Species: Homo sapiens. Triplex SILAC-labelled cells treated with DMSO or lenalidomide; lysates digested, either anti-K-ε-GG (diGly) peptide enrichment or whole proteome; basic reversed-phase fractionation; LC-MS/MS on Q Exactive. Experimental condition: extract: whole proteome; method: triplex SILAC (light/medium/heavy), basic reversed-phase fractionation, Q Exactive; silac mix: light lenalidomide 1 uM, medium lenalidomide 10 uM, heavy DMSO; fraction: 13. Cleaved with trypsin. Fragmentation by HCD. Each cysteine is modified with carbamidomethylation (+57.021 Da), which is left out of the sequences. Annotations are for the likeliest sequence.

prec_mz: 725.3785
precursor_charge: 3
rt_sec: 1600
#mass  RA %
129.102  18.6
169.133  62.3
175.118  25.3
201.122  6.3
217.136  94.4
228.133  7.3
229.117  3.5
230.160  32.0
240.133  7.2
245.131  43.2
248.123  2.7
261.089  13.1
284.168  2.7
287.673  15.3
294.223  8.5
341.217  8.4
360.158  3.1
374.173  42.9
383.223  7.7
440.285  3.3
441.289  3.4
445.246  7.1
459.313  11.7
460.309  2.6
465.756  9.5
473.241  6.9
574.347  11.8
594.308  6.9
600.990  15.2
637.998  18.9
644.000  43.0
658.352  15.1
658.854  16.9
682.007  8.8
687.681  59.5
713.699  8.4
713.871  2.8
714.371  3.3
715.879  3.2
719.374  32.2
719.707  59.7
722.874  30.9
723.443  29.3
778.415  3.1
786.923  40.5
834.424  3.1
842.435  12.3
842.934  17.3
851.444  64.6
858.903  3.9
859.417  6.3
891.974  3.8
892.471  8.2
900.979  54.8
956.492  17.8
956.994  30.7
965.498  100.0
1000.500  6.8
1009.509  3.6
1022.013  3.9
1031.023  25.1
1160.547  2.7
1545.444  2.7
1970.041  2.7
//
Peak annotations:
y15++ 965.50
a2+ 217.14
y13++ 851.44
prec-NH3+++ 719.71
y16+++ 687.68
y14++ 900.98
b2+ 245.13
y15+++ 644.00
b3+ 374.17
y12++ 786.92
prec-H2O+++ 719.37
y3++ 230.16
y11++ 722.87
y15-H2O++ M+1 956.99
y1+ 175.12
y16++ 1031.02
y15-H2O++ 956.49
y13-NH3++ 842.93
y10++ M+1 658.85
y4++ 287.67
y14+++ 600.99
y10++ 658.35
internal-ME 261.09
y13-H2O++ 842.44
y3+ 459.31
y7++ 465.76
y14-NH3++ 892.47
a4+ 445.25
b4+ 473.24
y9++ 594.31
b16++ 1000.50
internal-EV-CO 201.12
b7+ 859.42
y16-H2O++ 1022.01
y14-H2O++ 891.97
internal-EV 229.12
y11-H2O++ M+1 714.37
internal-MEV 360.16
y12-NH3++ 778.42
y11-H2O++ 713.87
Match: LMEVEKEKQELQDDKRR
Estimated probability: 0.99
Chemical formula: C90H156N28O32S
Theoretical neutral mass: 2173.1161 Da
Error: -1.1 ppm
Protein: Nucleoprotein TPR (TPR, P12270)
Taxon: Homo sapiens
Precursor neutral mass: 2173.114 Da